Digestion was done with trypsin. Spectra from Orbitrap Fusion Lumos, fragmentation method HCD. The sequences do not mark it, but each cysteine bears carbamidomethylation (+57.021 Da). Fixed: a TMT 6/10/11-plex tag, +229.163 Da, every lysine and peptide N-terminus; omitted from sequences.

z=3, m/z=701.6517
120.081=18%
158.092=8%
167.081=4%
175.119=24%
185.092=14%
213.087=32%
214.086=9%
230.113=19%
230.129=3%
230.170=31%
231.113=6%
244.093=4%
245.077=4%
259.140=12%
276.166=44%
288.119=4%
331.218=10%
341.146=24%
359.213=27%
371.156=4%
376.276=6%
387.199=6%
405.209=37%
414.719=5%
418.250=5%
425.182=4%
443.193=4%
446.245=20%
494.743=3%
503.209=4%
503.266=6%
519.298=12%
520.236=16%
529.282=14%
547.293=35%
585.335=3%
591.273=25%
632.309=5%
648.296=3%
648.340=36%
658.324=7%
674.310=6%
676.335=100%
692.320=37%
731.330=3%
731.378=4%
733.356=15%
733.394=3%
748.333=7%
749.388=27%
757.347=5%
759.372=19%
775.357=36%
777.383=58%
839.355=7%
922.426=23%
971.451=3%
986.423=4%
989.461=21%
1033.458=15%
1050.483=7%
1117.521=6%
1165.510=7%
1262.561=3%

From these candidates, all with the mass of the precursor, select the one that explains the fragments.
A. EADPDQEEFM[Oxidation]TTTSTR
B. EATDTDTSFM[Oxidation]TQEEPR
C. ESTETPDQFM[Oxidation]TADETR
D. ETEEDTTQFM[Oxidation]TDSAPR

C
b and y ions matched: 4 for A, 5 for B, 15 for C and 2 for D.

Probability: 99%
Assigned peaks: 175.119 = y1, 276.166 = y2, 405.209 = y3, 520.236 = y4, 591.273 = y5, 692.320 = y6, 839.355 = y7, 986.423 = y8, 359.213 = b1, 446.245 = b2, 547.293 = b3, 676.335 = b4, 777.383 = b5, 989.461 = b7, 1117.521 = b8, 158.092 = y1-NH3, 259.140 = y2-NH3, 387.199 = y3-H2O, 503.209 = y4-NH3, 674.310 = y6-H2O, 775.357 = y7-CH4SO, 922.426 = y8-CH4SO, 1050.483 = y9-CH4SO, 1165.510 = y10-CH4SO, 1262.561 = y11-CH4SO, 529.282 = b3-H2O, 658.324 = b4-H2O, 759.372 = b5-H2O, 971.451 = b7-H2O, 331.218 = a1, 418.250 = a2, 519.298 = a3, 648.340 = a4, 749.388 = a5, 185.092 = int(PD-CO), 213.087 = int(PD), 244.093 = int(DQ), 245.077 = int(DE), 288.119 = int(TAD), 341.146 = int(PDQ), 120.081 = imm. F, 230.170 = tag ion